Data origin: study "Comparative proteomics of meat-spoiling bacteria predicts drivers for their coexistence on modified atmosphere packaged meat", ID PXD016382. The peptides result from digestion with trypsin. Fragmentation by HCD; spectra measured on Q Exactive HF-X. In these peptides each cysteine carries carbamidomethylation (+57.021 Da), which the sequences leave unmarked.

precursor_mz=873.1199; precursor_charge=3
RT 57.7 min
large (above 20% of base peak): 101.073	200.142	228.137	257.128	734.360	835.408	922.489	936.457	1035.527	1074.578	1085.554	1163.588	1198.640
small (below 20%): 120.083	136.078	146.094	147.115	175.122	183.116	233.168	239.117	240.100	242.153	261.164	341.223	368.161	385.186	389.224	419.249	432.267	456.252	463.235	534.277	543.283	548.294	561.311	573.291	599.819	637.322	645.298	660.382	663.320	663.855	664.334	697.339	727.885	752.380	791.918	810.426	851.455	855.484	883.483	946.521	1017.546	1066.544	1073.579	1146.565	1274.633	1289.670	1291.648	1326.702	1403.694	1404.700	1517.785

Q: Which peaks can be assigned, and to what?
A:
- y1 +R, 175.122
- y3 +ML, 419.249
- y4 +E, 548.294
- y5 +D, 663.320
- y6 +A, 734.360
- y7 +T, 835.408
- y8 +T, 936.457
- y9 +V, 1035.527
- y10 +Q, 1163.588
- y11 +Q, 1291.648
- y18++, 1066.544
- b2 +FL, 261.164
- b3 +Q, 389.224
- b6 +PHE, 752.380
- b7 +V, 851.455
- b8 +A, 922.489
- b9 +Y, 1085.554
- b9++, 543.283
- b10 +L, 1198.640
- b10++, 599.819
- b11 +Q, 1326.702
- b11++, 663.855
- b12++ +Q, 727.885
- b13++ +Q, 791.918
- y10-NH3, 1146.565
- y10-H2O++, 573.291
- y11-NH3, 1274.633
- y11-H2O++, 637.322
- b9-H2O++, 534.277
- a2, 233.168
- internal LQ, 242.153
- internal QQ, 257.128
- internal QQQ, 385.186
- internal PHEV, 463.235
- internal PHEVAY, 697.339
- Imm-Q, 101.073
- Imm-F, 120.083
- Imm-Y, 136.078

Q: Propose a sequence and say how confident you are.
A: FLQPHEVAYLQQQVTTADEMLR
Reliability: 99%
Likely interfering peptide: NILDSQGADAVVEWVK (2+, m/z 872.46): y1 147.115, b2 228.137, b3 341.223, y3 432.267, b4 456.252, y4 561.311, y5 660.382, y10 1073.579, y13 1403.694